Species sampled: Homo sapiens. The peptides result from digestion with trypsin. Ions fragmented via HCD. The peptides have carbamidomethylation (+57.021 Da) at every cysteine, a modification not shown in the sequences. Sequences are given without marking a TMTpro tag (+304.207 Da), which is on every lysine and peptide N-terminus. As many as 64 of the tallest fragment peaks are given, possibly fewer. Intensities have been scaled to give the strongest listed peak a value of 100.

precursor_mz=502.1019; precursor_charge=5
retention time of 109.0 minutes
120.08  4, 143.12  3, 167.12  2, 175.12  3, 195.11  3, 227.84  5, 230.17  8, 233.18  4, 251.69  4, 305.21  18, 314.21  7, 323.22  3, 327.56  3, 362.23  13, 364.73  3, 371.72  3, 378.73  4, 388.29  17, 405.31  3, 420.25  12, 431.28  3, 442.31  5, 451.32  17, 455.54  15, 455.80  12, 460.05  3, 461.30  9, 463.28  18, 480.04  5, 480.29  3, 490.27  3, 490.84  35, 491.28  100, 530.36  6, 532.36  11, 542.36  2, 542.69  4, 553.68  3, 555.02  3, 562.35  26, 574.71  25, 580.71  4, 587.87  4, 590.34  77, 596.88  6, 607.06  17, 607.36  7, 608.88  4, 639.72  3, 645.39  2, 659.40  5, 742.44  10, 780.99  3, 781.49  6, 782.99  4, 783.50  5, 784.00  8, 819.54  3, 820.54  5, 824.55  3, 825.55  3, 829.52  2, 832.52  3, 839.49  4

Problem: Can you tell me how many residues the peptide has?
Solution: Residue count: 11.

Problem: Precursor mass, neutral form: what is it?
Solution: 2505.473 Da, the result of (m/z minus 1.00728) times 5.

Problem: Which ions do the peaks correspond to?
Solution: 167.12 is PP-CO internal, 195.11 is PP internal, 305.21 is whole tag, 327.56 is y3+++, 362.23 is b1, 442.31 is y2++, 451.32 is y1, 463.28 is a2, 490.84 is y3++, 491.28 is b2, 530.36 is PK internal, 532.36 is y4-H3PO4++, 562.35 is a3, 590.34 is b3, 596.88 is y5-H3PO4++, 607.36 is y7+++, 608.88 is b6++, 639.72 is y8+++, 659.40 is PKE internal

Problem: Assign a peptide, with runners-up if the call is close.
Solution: GEVPPKET(+79.97)PKK
Confidence: 0.99